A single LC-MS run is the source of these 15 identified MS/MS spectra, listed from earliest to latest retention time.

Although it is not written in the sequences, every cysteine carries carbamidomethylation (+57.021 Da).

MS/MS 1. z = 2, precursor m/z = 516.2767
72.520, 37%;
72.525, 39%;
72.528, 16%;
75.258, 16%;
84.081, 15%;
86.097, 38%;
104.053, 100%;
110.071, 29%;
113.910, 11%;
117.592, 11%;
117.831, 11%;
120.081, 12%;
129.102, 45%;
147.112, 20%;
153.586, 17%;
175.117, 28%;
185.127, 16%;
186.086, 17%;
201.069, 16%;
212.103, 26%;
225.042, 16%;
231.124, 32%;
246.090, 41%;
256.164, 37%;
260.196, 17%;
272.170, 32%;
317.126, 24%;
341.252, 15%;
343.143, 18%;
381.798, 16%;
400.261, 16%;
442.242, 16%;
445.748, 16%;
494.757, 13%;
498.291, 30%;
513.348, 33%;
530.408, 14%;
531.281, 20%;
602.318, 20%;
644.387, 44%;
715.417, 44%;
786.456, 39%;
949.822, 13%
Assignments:
m/z 104.05: imm M
m/z 644.39: y5
m/z 715.42: y6
m/z 246.09: b2
m/z 786.46: y7
m/z 86.10: imm L/I
m/z 513.35: y4
m/z 272.17: y2
m/z 175.12: y1
m/z 317.13: b3
m/z 186.09: internal-NA
m/z 442.24: y8-NH3 2+
m/z 400.26: y3
m/z 84.08: imm K-NH3
Proposed peptide: MNAAMLKPR
ID confidence: 99%
Formula: C43H78N14O11S2
Matched intensity: 45%
Backbone bonds with an ion: 7 of 8
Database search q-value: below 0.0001
From protein: non-specific protein-tyrosine kinase (NITMOv2_3413, A0A0K2GFR4)
Position in protein: 1-9
Order taken from the database: M1-N2

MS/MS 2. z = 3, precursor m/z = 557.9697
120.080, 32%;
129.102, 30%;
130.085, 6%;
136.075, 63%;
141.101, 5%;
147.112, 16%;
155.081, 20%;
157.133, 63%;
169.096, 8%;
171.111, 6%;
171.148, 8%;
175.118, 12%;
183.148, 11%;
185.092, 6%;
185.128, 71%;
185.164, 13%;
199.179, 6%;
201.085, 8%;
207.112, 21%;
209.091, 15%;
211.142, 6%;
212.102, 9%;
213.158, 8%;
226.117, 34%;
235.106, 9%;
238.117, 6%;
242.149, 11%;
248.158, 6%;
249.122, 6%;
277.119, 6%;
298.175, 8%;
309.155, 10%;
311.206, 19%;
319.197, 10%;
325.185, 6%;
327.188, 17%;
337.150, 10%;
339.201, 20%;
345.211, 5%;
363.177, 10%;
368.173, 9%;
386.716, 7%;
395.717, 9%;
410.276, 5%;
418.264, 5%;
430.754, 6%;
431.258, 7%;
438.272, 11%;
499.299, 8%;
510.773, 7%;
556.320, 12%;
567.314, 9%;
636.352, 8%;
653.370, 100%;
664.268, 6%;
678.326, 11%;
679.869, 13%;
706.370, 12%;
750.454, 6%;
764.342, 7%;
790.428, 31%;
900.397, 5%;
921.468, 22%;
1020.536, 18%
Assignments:
m/z 653.37: y6
m/z 185.13: b2
m/z 157.13: a2
m/z 226.12: internal-PGA
m/z 790.43: y7
m/z 921.47: y8
m/z 155.08: internal-PG
m/z 339.20: internal-PGAI
m/z 1020.54: y9
m/z 327.19: y6 2+
m/z 679.87: y13 2+
m/z 185.16: internal-IV-CO
m/z 556.32: y5
m/z 175.12: y1
m/z 438.27: internal-PGAIV
m/z 242.15: internal-GAI
m/z 183.15: internal-PI-CO
m/z 368.17: internal-VMH
m/z 567.31: y10 2+
m/z 395.72: y7 2+
m/z 201.09: internal-AE
m/z 213.16: internal-IV
m/z 499.30: y4
m/z 510.77: y9 2+
m/z 325.19: internal-PIN
m/z 211.14: internal-PI
Proposed peptide: LAEPGAIVMHPGPINR
ID confidence: 99%
Formula: C74H122N22O20S
Matched intensity: 57%
Backbone bonds with an ion: 10 of 15
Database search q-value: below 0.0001
From protein: Aspartate carbamoyltransferase (pyrB, A0A0K2GFI1)
Position in protein: 253-268
Order taken from the database: L1-A2, P4-A6, P13-N15

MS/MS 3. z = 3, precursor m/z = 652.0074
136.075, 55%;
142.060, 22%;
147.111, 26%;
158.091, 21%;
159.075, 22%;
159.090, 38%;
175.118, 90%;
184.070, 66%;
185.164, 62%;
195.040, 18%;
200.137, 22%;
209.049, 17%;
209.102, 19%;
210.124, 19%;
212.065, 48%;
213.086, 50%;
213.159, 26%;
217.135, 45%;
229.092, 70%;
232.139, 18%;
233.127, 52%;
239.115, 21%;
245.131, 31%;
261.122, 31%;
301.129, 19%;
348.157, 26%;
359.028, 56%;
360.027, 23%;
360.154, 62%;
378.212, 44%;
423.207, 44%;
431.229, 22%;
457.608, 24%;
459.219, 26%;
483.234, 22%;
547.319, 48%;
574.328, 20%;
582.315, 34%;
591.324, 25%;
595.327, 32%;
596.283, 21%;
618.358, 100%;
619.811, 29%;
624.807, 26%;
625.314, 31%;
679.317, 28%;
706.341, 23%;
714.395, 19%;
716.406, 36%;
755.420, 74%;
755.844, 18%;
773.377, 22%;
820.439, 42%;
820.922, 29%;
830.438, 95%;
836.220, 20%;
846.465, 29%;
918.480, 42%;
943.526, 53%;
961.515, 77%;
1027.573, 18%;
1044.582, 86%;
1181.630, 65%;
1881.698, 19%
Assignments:
m/z 830.44: y9
m/z 175.12: y1
m/z 1044.58: y11
m/z 1181.63: y12
m/z 360.15: internal-PDF
m/z 943.53: y10
m/z 820.44: y16 2+
m/z 716.41: y8
m/z 582.32: y12-H2O 2+
m/z 619.81: b11 2+
m/z 459.22: internal-PDFV
m/z 591.32: y12 2+
m/z 159.08: a2
m/z 773.38: b7
m/z 158.09: y1-NH3
m/z 596.28: internal-PDFVH
m/z 714.40: y14 2+
m/z 1027.57: y11-NH3
m/z 232.14: y2
Proposed peptide: DAKPDFVHTLNGSGLAVGR
ID confidence: 99%
Formula: C85H136N26O27
Matched intensity: 32%
Backbone bonds with an ion: 9 of 18
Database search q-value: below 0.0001
From protein: Serine--tRNA ligase (serS, A0A0K2GAW0)
Position in protein: 375-393
Order taken from the database: D1-K3, P4-D5, F6-V7, G12-V17

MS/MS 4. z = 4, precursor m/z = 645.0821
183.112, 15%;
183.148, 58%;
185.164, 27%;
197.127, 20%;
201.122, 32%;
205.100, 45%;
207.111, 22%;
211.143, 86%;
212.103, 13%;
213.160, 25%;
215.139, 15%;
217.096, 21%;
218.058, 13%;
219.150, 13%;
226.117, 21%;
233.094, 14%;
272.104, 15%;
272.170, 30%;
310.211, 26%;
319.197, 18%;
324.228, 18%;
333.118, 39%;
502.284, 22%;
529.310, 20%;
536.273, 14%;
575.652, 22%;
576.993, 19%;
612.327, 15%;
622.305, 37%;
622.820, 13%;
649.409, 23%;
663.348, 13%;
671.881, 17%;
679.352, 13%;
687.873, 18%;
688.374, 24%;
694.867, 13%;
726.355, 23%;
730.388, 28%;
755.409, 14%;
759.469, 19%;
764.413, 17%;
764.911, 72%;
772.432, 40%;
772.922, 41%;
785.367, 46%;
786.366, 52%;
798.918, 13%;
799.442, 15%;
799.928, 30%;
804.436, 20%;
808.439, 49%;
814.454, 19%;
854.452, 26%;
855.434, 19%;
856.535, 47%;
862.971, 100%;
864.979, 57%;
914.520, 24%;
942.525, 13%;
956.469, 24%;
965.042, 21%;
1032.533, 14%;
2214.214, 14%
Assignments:
m/z 864.98: y15 2+
m/z 808.44: y14 2+
m/z 205.10: a2
m/z 772.92: y13 2+
m/z 799.93: y14-NH3 2+
m/z 688.37: y11 2+ isotope
m/z 914.52: y16 2+
m/z 502.28: y8 2+
m/z 965.04: y17 2+
m/z 576.99: y15 3+
m/z 687.87: y11 2+
m/z 764.41: y13-NH3 2+
m/z 272.10: b3-H2O
m/z 799.44: y14-H2O 2+
m/z 612.33: y22 4+
m/z 233.09: b2
m/z 622.82: y10-NH3 2+
m/z 679.35: y11-NH3 2+
Proposed peptide: MTGEETTVLAGLLEEHRPQPGRR
ID confidence: 90%
Formula: C108H181N35O36S
Matched intensity: 26%
Backbone bonds with an ion: 9 of 22
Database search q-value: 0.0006
From protein: Formate dehydrogenase, gamma subunit (fdsG, A0A0K2GH83)
Position in protein: 1-23
Order taken from the database: G3-T6, G11-L12, L13-E15, H16-R23

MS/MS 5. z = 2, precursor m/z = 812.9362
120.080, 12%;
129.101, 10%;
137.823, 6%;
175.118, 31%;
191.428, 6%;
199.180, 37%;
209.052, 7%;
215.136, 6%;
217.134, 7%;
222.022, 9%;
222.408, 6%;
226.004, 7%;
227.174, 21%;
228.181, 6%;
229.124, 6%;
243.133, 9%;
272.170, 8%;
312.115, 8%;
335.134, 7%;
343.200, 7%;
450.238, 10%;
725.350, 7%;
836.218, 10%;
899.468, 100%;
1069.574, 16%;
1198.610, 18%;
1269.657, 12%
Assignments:
m/z 899.47: y7
m/z 199.18: a2
m/z 175.12: y1
m/z 227.17: b2
m/z 1198.61: y10
m/z 1069.57: y9
m/z 1269.66: y11
m/z 120.08: imm F
m/z 450.24: y7 2+
m/z 243.13: internal-LE
Proposed peptide: LLEAEGIPTHFIER
ID confidence: 90%
Formula: C74H117N19O22
Matched intensity: 68%
Backbone bonds with an ion: 6 of 13
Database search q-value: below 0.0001
From protein: Phosphoribosylaminoimidazole-succinocarboxamide synthase (purC, A0A0K2G9W0)
Position in protein: 61-74
Order taken from the database: G6-I7, P8-E13

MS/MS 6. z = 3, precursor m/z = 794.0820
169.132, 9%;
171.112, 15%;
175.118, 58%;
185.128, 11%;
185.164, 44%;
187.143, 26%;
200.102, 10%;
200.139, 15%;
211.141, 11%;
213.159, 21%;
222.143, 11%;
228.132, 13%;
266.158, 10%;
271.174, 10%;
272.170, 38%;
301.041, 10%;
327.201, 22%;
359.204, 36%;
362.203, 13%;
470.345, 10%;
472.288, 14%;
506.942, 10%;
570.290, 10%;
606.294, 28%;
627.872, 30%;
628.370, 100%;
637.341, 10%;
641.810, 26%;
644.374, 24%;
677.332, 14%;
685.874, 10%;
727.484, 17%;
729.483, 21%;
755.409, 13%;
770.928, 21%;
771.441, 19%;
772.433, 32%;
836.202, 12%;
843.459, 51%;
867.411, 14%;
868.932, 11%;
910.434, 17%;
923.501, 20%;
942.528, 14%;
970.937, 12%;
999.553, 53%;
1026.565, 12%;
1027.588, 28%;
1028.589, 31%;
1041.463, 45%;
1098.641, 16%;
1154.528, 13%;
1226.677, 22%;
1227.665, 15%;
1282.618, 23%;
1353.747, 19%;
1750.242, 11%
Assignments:
m/z 175.12: y1
m/z 999.55: y10
m/z 843.46: y8
m/z 1041.46: b10
m/z 272.17: y2
m/z 359.20: y3
m/z 772.43: y7
m/z 606.29: b12 2+
m/z 641.81: b13 2+
m/z 644.37: y6
m/z 1282.62: b13
m/z 1226.68: y13
m/z 327.20: internal-AVGV
m/z 910.43: b9
m/z 1098.64: y11
m/z 171.11: internal-IG
m/z 472.29: y4
m/z 942.53: y9
m/z 228.13: y4-NH3 2+
m/z 755.41: y7-NH3
m/z 868.93: b18 2+
m/z 185.13: internal-AL
m/z 200.10: internal-AQ
m/z 637.34: b6
Proposed peptide: RPPQTGSEGMIGAVGVAQTALSPR
ID confidence: 99%
Formula: C100H170N32O33S
Matched intensity: 49%
Backbone bonds with an ion: 15 of 23
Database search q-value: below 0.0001
From protein: Membrane-bound serine protease (NITMOv2_0376, A0A0K2G882)
Position in protein: 378-401
Order taken from the database: R1-G6, S7-G9, T19-A20

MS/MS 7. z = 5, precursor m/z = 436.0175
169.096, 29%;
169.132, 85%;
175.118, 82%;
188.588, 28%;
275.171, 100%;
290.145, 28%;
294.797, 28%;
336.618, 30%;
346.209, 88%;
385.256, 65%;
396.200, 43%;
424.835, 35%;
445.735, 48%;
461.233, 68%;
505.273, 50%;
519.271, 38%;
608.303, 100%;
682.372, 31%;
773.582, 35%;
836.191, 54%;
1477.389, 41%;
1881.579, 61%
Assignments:
m/z 608.30: y6
m/z 275.17: y3
m/z 346.21: y4
m/z 461.23: y5
m/z 445.74: b8 2+
m/z 396.20: b7 2+
m/z 519.27: b9 2+
m/z 169.10: internal-AP
Proposed peptide: KHHAPYGVFEGMTIFDAGAK
ID confidence: 90%
Formula: C100H146N26O27S
Matched intensity: 44%
Backbone bonds with an ion: 7 of 19
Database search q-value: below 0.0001
Order taken from the database: K1-G7, E10-I14, G18-K20

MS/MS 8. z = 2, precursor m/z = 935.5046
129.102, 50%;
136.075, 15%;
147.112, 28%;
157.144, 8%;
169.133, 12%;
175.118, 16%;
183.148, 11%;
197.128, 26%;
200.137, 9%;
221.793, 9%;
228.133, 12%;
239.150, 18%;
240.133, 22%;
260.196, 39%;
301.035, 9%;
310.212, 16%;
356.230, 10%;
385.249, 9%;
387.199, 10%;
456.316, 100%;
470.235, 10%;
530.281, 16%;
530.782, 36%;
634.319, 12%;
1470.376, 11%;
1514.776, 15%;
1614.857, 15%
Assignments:
m/z 456.32: y4
m/z 129.10: y1-H2O
m/z 260.20: y2
m/z 147.11: y1
m/z 197.13: internal-VP
m/z 240.13: b2-NH3
m/z 239.15: b2-H2O
m/z 310.21: internal-PVL
m/z 136.08: imm Y
m/z 1514.78: y13
m/z 634.32: b5
m/z 169.13: internal-VP-CO
m/z 228.13: internal-QV
m/z 356.23: b3
m/z 200.14: internal-QV-CO
Proposed peptide: KQVYDVSGQYFVPVLK
ID confidence: 90%
Formula: C89H136N20O24
Matched intensity: 70%
Backbone bonds with an ion: 5 of 15
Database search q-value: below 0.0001
From protein: Putative Glutaredoxin (NITMOv2_4078, A0A0K2GIN2)
Position in protein: 41-56
Order taken from the database: K1-V3, Y4-D5, V6-V12, P13-V14

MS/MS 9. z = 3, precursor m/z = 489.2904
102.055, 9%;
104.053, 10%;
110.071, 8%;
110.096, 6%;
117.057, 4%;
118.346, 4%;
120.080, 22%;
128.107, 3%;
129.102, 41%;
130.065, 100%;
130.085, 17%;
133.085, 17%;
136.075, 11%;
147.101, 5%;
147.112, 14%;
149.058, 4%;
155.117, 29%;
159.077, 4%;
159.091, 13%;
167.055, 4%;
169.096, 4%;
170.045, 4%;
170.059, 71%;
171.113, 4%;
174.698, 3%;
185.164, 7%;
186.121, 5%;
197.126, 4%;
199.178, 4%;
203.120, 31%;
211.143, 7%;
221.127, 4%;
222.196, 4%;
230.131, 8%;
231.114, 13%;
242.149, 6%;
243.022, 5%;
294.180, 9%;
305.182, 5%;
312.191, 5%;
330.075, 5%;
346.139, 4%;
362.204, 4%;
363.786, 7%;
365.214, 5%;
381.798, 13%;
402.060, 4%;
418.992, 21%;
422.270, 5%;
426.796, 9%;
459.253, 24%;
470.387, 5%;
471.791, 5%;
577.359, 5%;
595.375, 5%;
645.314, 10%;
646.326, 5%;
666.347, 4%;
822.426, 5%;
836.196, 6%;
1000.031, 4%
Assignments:
m/z 129.10: y1-H2O
m/z 459.25: y5
m/z 130.09: y1-NH3
m/z 147.11: y1
m/z 645.31: y7
m/z 102.06: imm E
m/z 230.13: y5 2+
m/z 365.21: b4-H2O
m/z 305.18: y3
m/z 186.12: y2-H2O
m/z 595.38: b6
m/z 169.10: b2
m/z 221.13: y5-H2O 2+
m/z 362.20: y4
Proposed peptide: APLTVLLLGEPGTGK
ID confidence: 90%
Formula: C67H116N16O20
Matched intensity: 23%
Backbone bonds with an ion: 7 of 14
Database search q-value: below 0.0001
From protein: Putative transmembrane signal transduction receptor and sigma-54 dependent response regulator (NITMOv2_0792, A0A0K2G9E2)
Position in protein: 483-497
Order taken from the database: A1-P2, L3-L6, G9-E10, T13-G14

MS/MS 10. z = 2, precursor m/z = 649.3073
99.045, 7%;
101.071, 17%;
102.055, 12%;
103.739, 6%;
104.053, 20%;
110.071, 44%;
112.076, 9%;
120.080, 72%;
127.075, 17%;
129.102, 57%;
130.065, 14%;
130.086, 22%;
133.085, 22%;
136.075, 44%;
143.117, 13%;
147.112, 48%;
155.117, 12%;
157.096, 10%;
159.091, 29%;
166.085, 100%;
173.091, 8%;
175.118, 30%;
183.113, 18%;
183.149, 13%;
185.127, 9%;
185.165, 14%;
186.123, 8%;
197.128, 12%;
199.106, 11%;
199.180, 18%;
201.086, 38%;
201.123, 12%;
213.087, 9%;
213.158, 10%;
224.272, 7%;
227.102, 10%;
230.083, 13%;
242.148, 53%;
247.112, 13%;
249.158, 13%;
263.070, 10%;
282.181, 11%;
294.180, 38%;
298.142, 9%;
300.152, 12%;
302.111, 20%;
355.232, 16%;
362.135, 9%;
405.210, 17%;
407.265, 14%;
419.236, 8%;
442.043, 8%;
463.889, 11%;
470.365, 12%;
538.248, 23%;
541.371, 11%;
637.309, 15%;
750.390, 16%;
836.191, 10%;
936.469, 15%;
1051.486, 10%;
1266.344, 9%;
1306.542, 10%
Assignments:
m/z 120.08: imm F
m/z 129.10: y1-H2O
m/z 147.11: y1
m/z 294.18: y2
m/z 159.09: imm W
m/z 538.25: y4
m/z 130.09: y1-NH3
m/z 104.05: imm M
m/z 183.11: b2-CH4SO
m/z 405.21: y3-H2O
m/z 750.39: y6
m/z 637.31: y5
m/z 936.47: y7
m/z 247.11: b2
m/z 102.06: imm E
m/z 1051.49: y8
m/z 362.14: b3
Proposed peptide: VM(ox)DWLVDEFK
ID confidence: 99%
Formula: C60H88N12O18S
Matched intensity: 36%
Backbone bonds with an ion: 7 of 9
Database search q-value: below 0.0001
From protein: Chaperone protein DnaK (dnaK, A0A0K2GDF1)
Position in protein: 231-240
Order taken from the database: V1-M2, D7-E8

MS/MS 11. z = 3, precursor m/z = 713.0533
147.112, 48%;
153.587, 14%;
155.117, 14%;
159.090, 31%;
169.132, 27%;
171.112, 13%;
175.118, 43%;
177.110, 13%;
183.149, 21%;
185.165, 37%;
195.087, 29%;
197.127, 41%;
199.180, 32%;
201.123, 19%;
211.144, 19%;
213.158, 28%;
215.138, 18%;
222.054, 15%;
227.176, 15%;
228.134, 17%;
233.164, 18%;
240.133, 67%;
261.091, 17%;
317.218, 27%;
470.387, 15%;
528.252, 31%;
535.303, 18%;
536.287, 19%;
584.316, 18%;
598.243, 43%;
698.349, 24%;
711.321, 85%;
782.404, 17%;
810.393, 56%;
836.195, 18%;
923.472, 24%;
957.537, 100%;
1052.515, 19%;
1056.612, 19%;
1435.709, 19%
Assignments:
m/z 957.54: y9
m/z 711.32: b7
m/z 810.39: b8
m/z 147.11: y1
m/z 598.24: b6
m/z 195.09: b2
m/z 317.22: y3
m/z 923.47: b9
m/z 1052.52: b10
Proposed peptide: HGNSMALVIEKPVMEAIGIK
ID confidence: 90%
Formula: C94H161N25O27S2
Matched intensity: 38%
Backbone bonds with an ion: 9 of 19
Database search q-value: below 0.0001
From protein: SpoVT-AbrB domain-containing protein (NITMOv2_0897, A0A0K2G9Q7)
Position in protein: 8-27
Order taken from the database: H1-G2, N3-A6, P12-I17, G18-I19

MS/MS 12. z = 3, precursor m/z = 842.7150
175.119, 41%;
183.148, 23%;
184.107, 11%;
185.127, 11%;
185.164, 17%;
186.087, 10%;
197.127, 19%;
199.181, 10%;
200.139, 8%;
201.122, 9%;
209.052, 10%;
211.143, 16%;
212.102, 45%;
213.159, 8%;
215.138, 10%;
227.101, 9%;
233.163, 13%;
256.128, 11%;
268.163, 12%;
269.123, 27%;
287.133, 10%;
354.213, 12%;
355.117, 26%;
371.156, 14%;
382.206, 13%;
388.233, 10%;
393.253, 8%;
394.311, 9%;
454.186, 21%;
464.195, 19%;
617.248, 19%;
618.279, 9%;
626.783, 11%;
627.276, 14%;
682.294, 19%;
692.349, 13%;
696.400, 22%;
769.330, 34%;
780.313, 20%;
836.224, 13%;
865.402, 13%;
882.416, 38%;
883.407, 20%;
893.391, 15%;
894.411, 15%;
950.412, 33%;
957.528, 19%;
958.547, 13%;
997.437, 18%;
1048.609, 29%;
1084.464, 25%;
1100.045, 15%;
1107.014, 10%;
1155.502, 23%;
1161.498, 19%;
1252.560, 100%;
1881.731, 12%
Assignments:
m/z 1252.56: y11
m/z 212.10: internal-PN
m/z 175.12: y1
m/z 882.42: y7
m/z 769.33: y6
m/z 950.41: b8
m/z 269.12: internal-GPN
m/z 355.12: b3
m/z 1084.46: y9
m/z 183.15: internal-LP-CO
m/z 1155.50: y10
m/z 454.19: b4
m/z 780.31: b6
m/z 1161.50: b10
m/z 464.20: y3
m/z 682.29: y5
m/z 617.25: b5
m/z 997.44: y8
m/z 211.14: internal-LP
m/z 893.39: b7
m/z 371.16: internal-PASD
m/z 382.21: internal-LGPN
m/z 865.40: a7
m/z 268.16: internal-LGP
m/z 626.78: y11 2+
m/z 256.13: internal-PAS
m/z 184.11: internal-PN-CO
m/z 287.13: y2-NH3
m/z 201.12: internal-LS
m/z 618.28: y11-NH3 2+
Proposed peptide: GCHVYYLGPNLPASDLSAFCER
ID confidence: 90%
Formula: C111H164N30O34S2
Matched intensity: 66%
Backbone bonds with an ion: 16 of 21
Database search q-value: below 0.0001
From protein: Putative Regulatory protein, MerR family (NITMOv2_0130, A0A0K2G6L3)
Position in protein: 205-226
Order taken from the database: G1-H3, P9-N10, A18-F19, C20-E21

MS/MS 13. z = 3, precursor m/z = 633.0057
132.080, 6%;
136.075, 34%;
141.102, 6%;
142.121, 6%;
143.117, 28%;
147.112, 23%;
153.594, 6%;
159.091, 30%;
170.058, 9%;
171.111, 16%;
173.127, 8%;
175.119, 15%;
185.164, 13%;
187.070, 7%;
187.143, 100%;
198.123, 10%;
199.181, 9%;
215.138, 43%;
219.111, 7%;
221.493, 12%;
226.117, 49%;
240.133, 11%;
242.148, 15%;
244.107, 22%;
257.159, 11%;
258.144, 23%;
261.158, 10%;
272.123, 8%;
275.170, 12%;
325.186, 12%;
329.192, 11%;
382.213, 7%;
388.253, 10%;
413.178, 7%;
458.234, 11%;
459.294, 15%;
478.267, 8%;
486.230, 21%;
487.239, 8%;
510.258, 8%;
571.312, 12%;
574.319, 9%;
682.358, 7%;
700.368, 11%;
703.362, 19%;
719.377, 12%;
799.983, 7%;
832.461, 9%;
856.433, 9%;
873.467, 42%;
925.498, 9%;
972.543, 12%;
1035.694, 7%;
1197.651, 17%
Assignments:
m/z 187.14: a2
m/z 226.12: internal-PQ
m/z 215.14: b2
m/z 873.47: y8
m/z 159.09: imm W
m/z 143.12: internal-LG-CO
m/z 147.11: y1
m/z 258.14: y2-NH3
m/z 244.11: internal-GW
m/z 703.36: y6
m/z 1197.65: y11
m/z 171.11: internal-LG
m/z 459.29: y4
m/z 242.15: internal-LQ
m/z 275.17: y2
m/z 972.54: y9
m/z 325.19: internal-PQV
m/z 700.37: b6
m/z 257.16: y2-H2O
m/z 388.25: y3
m/z 198.12: internal-PQ-CO
m/z 574.32: y5
m/z 856.43: y8-NH3
m/z 478.27: y9-NH3 2+
m/z 187.07: internal-DA
m/z 413.18: internal-WEP
m/z 682.36: b6-H2O
Proposed peptide: TLLGWEPQVGLEDALQK
ID confidence: 99%
Formula: C86H137N21O27
Matched intensity: 67%
Backbone bonds with an ion: 10 of 16
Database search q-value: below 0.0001
From protein: UDP-glucuronate decarboxylase (Uxs, A0A0K2GFL2)
Position in protein: 308-324
Order taken from the database: T1-L2, L3-E6, P7-Q8, G10-L11

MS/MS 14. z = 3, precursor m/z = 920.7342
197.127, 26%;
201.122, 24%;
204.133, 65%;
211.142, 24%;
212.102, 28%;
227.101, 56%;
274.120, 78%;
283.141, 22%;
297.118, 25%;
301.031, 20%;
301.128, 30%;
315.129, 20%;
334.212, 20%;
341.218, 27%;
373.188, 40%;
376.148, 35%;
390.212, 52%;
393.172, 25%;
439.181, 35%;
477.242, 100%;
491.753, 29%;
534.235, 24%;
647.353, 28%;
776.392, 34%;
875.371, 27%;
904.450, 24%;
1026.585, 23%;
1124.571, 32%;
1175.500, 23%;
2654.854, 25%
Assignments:
m/z 477.24: y4
m/z 274.12: b2
m/z 204.13: y2
m/z 227.10: internal-PE
m/z 390.21: y3
m/z 373.19: y3-NH3
m/z 376.15: internal-PDY
m/z 439.18: internal-PEPD
m/z 776.39: y7
m/z 301.13: internal-WGG
m/z 647.35: y6
m/z 875.37: b7
m/z 297.12: internal-QEG-H2O
m/z 904.45: y8
m/z 201.12: internal-LS
m/z 1175.50: b10
m/z 315.13: internal-QEG
Proposed peptide: ICPEPDYWGGLSGCTYQEGISWGK
ID confidence: 90%
Formula: C123H174N30O39S2
Matched intensity: 68%
Backbone bonds with an ion: 9 of 23
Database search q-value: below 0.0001
From protein: Putative Deoxyhypusine synthase (NITMOv2_4302, A0A0K2GII3)
Position in protein: 305-328
Order taken from the database: I1-C2, P3-Y7, W8-G10, L11-Y16, G19-I20, G23-K24

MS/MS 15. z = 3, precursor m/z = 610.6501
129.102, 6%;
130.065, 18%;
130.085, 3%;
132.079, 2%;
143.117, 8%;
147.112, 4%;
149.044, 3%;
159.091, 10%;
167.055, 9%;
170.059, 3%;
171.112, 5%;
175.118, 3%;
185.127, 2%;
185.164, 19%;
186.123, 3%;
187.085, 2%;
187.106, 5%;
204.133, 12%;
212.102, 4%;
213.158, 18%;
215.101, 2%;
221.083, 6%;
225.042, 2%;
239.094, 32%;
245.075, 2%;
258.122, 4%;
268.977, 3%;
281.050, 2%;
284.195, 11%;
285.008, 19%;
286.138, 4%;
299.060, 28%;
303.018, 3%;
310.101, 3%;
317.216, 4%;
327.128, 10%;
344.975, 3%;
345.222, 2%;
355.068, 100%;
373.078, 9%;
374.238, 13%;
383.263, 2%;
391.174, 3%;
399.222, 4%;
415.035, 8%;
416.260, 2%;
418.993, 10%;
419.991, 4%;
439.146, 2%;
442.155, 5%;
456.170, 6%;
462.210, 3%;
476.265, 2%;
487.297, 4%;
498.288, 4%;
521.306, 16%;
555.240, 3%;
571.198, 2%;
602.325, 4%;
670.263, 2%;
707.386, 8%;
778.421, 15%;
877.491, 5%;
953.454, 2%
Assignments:
m/z 185.16: a2
m/z 213.16: b2
m/z 521.31: y5
m/z 778.42: y7
m/z 374.24: y4
m/z 204.13: y2
m/z 284.20: b3
m/z 159.09: imm W
m/z 327.13: internal-DPN
m/z 707.39: y6
m/z 456.17: internal-PNDE
m/z 129.10: y1-H2O
m/z 187.11: y2-NH3
m/z 877.49: y8
m/z 442.16: internal-DPND
m/z 317.22: y3
m/z 286.14: internal-AVD
m/z 399.22: internal-LAVD
m/z 498.29: b5
m/z 147.11: y1
m/z 462.21: internal-AWFG
m/z 186.12: y2-H2O
m/z 391.17: internal-WFG
m/z 130.09: y1-NH3
m/z 555.24: internal-PNDEV
m/z 953.45: b9
m/z 383.26: b4
Proposed peptide: VLAVDPNDEVAWFGLGK
ID confidence: 99%
Formula: C85H128N20O25
Matched intensity: 38%
Backbone bonds with an ion: 12 of 16
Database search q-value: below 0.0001
From protein: Uncharacterized protein (NITMOv2_3600, A0A0K2GHA6)
Position in protein: 12-28
Order taken from the database: V1-L2, P6-E9

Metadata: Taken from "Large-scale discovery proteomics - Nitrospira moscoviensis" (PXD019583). This one is from Nitrospira moscoviensis. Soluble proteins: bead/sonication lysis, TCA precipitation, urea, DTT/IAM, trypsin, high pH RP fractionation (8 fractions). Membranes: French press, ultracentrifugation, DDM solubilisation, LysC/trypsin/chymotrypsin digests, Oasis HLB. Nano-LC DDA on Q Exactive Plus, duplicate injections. The sample: run type: fraction series; strain: M-1; genome: NZ_CP011801.1; material: cells; medium: NOB mineral salts medium with nitrite; setting: membrane bioreactor, steady state; extract: soluble protein fraction, high pH reversed-phase fractionated; fraction: high pH fraction 6. Digestion: trypsin.